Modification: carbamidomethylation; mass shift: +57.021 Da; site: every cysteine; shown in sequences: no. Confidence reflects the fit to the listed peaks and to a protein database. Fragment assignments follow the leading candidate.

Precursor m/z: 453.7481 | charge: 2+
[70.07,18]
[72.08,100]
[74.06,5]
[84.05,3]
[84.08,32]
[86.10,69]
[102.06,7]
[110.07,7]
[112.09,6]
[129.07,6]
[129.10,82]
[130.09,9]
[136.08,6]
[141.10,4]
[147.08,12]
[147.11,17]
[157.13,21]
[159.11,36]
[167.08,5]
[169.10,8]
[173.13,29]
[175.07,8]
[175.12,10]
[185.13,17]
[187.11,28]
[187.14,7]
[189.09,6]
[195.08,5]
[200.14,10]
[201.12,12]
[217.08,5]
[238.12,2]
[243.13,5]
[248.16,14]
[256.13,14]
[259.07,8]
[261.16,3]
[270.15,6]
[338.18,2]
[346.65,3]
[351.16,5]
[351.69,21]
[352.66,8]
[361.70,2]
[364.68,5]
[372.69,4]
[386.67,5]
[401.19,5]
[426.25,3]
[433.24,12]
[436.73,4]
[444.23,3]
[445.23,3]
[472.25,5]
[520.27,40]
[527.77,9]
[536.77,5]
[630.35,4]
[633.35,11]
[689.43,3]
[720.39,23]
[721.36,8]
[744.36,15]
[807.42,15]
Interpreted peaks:
147.11 y_1 +K
248.16 y_2 +T
433.24 y_4 +GQ
520.27 y_5 +S
633.35 y_6 +L
720.39 y_7 +S
807.42 y_8 +S
187.11 b_2 +VS
129.10 y_1-H2O
130.09 y_1-NH3
351.69 y_7-H2O 2+
169.10 b_2-H2O
256.13 b_3-H2O
159.11 a_2
445.23 p-NH3 2+
147.08 int. SS-CO
173.13 int. SL-CO
175.07 int. SS
201.12 int. SL
72.08 imm V
74.06 imm T
84.05 imm Q-NH3
84.08 imm K-NH3
86.10 imm L/I
Best hit: VSSLSGQTK (secure, 99%)
Modifications: none
Molecular formula: C37H67N11O15
Precursor error: -0.2 ppm
Explained intensity: 70%
Cleavages seen: 7 of 8
Protein: Protein argonaute-1 (A0A7M7Q9H8)
Taxon: Nasonia vitripennis
Measured neutral mass: 905.482 Da
Residues whose order the peaks leave open: G6-Q7

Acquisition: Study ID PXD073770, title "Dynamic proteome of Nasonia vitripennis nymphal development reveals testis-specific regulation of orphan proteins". Biological source: Nasonia vitripennis. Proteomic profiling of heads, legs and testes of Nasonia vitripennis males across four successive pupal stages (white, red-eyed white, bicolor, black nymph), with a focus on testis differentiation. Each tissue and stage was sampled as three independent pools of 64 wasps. The digestion used trypsin. The measurements were made on Q Exactive HF.